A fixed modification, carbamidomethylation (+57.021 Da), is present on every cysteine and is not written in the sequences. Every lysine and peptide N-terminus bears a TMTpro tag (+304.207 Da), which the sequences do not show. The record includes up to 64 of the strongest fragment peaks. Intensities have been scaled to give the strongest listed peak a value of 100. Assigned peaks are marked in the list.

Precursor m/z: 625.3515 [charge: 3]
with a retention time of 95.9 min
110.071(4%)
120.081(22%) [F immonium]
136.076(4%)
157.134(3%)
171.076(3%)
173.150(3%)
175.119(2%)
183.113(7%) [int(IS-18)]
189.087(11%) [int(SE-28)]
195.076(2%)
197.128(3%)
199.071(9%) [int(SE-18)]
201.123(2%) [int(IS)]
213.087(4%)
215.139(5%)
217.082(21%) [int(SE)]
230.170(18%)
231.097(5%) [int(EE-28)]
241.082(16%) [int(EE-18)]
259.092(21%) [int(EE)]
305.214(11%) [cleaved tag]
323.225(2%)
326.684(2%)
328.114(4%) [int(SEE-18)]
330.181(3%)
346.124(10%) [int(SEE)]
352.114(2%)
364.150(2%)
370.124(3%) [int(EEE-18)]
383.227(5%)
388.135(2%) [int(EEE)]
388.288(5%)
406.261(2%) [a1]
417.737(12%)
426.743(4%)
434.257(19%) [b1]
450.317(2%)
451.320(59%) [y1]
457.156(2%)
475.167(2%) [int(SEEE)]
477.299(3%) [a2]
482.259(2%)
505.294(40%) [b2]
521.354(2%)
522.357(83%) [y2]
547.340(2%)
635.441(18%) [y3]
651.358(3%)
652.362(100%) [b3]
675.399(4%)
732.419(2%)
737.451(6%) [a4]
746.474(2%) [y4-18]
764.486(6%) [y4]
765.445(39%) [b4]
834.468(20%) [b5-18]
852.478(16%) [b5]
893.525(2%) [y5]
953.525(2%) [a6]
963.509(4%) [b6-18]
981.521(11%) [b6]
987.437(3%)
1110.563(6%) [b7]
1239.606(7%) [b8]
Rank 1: EAFISEEEIAK (confidence 99%)
Mods: only the fixed ones
Calculated mass: 1873.0330 Da
Mass error: -0.2 ppm
Bond coverage: 10 of 10
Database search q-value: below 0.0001
Species: Homo sapiens
Order not fixed by the main ion series: none

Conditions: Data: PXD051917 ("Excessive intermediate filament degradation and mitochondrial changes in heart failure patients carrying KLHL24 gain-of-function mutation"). Source species: Homo sapiens. Proteins were subjected to digestion with trypsin. Instrument: Orbitrap Exploris 480 (fragmentation by HCD).